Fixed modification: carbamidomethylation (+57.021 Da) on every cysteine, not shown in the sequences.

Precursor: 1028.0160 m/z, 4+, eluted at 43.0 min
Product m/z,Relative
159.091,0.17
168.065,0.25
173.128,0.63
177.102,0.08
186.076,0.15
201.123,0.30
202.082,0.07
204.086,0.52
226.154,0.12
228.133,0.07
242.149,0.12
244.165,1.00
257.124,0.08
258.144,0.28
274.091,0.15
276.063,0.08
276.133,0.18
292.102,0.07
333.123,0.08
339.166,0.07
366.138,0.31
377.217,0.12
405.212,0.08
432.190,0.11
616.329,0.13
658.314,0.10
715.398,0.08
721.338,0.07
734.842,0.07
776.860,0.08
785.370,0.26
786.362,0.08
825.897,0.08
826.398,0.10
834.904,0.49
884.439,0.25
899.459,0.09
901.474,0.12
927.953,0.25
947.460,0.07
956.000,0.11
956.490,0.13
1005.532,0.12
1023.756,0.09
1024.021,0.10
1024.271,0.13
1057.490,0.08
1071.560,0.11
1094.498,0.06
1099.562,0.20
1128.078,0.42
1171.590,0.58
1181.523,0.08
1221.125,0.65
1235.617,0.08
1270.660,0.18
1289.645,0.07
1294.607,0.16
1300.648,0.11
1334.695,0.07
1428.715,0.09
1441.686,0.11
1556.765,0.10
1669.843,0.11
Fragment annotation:
y2 +PK 244.165
y5 +EKD 616.329
y6 +V 715.398
y7 +W 901.474
y11 1300.648
y12 +Q 1428.715
y13 +Q 1556.765
y14 +L 1669.843
y15(2+) +Q 899.459
y16(2+) +L 956.000
y17(2+) +V 1005.532
y19(2+) +GM 1099.562
y20(2+) +G 1128.078
y21(2+) +S 1171.590
y22(2+) +V 1221.125
y23(2+) +V 1270.660
y24(2+) +Q 1334.695
y33(3+) 1235.617
b2 +SL 201.123
b3 +G 258.144
b4 +F 405.212
b11 1181.523
b12 +L 1294.607
b13 +F 1441.686
b13(2+) 721.338
b14(2+) +Q 785.370
b15(2+) +V 834.904
b16(2+) +V 884.439
b17(2+) +S 927.953
y2-H2O 226.154
b14-NH3(2+) 776.860
b15-H2O(2+) 825.897
b15-NH3(2+) 826.398
b18-H2O(2+) 947.460
a2 173.128
a4 377.217
prec-NH3(4+) 1023.756
int SGG 202.082
int QV 228.133
int LQ 242.149
int QQ 257.124
int CD 276.063
int FQ 276.133
int SGGM 333.123
Imm-W 159.091
Proposed peptide: SLGFCDTTNKGLFQVVSGGMVLQLQQGDQVWVEKDPK, firm, 99%
Calculated mass: 4108.0398 Da | Error: -1.2 ppm | Explained intensity: 77% | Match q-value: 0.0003 | Order taken from the database: S1-L2, C5-G11, G19-M20, G27-V30, E33-D35, P36-K37

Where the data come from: Sample details: material: plasma. Digested with trypsin. Fragment ions were generated by HCD.